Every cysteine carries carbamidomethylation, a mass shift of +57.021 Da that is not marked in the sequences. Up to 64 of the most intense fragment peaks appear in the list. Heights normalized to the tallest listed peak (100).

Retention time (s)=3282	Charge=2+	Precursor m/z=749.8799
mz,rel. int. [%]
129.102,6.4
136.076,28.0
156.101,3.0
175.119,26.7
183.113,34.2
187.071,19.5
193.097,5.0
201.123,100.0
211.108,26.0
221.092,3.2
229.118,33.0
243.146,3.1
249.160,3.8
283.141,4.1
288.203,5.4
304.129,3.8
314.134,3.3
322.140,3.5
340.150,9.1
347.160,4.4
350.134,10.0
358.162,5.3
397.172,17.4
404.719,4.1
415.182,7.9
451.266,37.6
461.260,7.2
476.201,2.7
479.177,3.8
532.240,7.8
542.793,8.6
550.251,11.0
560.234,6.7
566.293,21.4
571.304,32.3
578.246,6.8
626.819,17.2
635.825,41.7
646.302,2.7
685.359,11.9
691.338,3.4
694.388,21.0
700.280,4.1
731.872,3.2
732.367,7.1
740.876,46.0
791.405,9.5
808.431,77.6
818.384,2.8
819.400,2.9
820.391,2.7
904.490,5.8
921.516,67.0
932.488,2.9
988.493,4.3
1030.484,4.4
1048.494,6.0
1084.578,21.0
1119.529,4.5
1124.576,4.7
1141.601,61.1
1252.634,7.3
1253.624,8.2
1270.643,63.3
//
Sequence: EVEGYINKDYLR 99%
Molecular formula: C67H103N17O22; Calculated mass: 1497.7464 Da; Cleavages seen: 11 of 11; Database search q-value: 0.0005; Organism: Dicentrarchus labrax; Peptide ends: one end was not made by the enzyme; Stretches of unproven order: none
Annotated peaks: 201.123 a2+, 808.431 y6+, 921.516 y7+, 1270.643 y10+, 1141.601 y9+, 740.876 precursor-H2O++, 635.825 y10++, 451.266 y3+, 229.118 b2+, 571.304 y9++, 136.076 Y immonium, 175.119 y1+, 211.108 b2-H2O+, 566.293 y4+, 694.388 y5+, 1084.578 y8+, 187.071 int. EG, 397.172 b4-H2O+, 626.819 y10-H2O++, 685.359 y11++, 550.251 a5+, 350.134 int. EGY, 791.405 y6-NH3+, 340.150 b3-H2O+, 542.793 y8++, 1253.624 y10-NH3+, 415.182 b4+, 1252.634 y10-H2O+, 461.260 y7++, 578.246 b5+, 560.234 b5-H2O+, 1048.494 b9+, 904.490 y7-NH3+, 288.203 y2+, 358.162 b3+, 193.097 int. GY-CO, 1124.576 y9-NH3+, 1030.484 b9-H2O+, 404.719 y6++, 221.092 int. GY, 243.146 int. NK

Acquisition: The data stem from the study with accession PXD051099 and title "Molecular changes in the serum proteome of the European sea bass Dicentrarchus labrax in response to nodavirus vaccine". The sample originates from Dicentrarchus labrax. Sample conditions: material: blood serum. The peptides result from digestion with trypsin. Mass spectrometer: Orbitrap Exploris 480.